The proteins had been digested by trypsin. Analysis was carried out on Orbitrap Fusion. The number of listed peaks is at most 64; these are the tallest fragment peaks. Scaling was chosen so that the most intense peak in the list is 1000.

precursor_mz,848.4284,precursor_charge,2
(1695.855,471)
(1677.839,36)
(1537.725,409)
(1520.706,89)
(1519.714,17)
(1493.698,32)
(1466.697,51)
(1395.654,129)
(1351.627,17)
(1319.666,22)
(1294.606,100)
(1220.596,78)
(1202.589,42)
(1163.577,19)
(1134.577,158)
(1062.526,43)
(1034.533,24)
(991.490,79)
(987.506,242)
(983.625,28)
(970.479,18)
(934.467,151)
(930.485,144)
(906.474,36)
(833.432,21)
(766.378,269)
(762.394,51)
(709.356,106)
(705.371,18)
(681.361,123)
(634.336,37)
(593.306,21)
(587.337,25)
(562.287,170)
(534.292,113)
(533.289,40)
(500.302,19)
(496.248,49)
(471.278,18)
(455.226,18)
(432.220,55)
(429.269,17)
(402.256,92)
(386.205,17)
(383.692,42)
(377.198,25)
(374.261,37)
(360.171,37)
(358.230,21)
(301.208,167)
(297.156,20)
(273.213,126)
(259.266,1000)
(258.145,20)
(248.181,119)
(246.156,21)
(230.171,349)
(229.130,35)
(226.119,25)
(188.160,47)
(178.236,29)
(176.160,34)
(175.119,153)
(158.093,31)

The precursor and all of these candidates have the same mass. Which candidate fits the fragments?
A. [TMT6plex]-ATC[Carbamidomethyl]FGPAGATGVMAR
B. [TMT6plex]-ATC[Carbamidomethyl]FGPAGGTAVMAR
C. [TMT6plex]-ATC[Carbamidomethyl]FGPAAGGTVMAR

A - [TMT6plex]-ATC[Carbamidomethyl]FGPAGATGVMAR.

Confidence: 99%
Peak labels: y1 = 175.119 | y2 = 246.156 | y3 = 377.198 | y5 = 533.289 | y6 = 634.336 | y7 = 705.371 | y8 = 762.394 | y9 = 833.432 | y10 = 930.485 | y11 = 987.506 | y12 = 1134.577 | y13 = 1294.606 | y14 = 1395.654 | b1 = 301.208 | b2 = 402.256 | b3 = 562.287 | b4 = 709.356 | b5 = 766.378 | b7 = 934.467 | b8 = 991.490 | b9 = 1062.526 | b10 = 1163.577 | b11 = 1220.596 | b12 = 1319.666 | y1-NH3 = 158.093 | y2-NH3 = 229.130 | y3-NH3 = 360.171 | y11-NH3 = 970.479 | b11-H2O = 1202.589 | a1 = 273.213 | a2 = 374.261 | a3 = 534.292 | a4 = 681.361 | a7 = 906.474 | a9 = 1034.533 | prec = 1695.855 | int(GPA) = 226.119 | int(TGV) = 258.145 | int(PAGA) = 297.156 | int(PAGATG) = 455.226 | whole tag = 230.171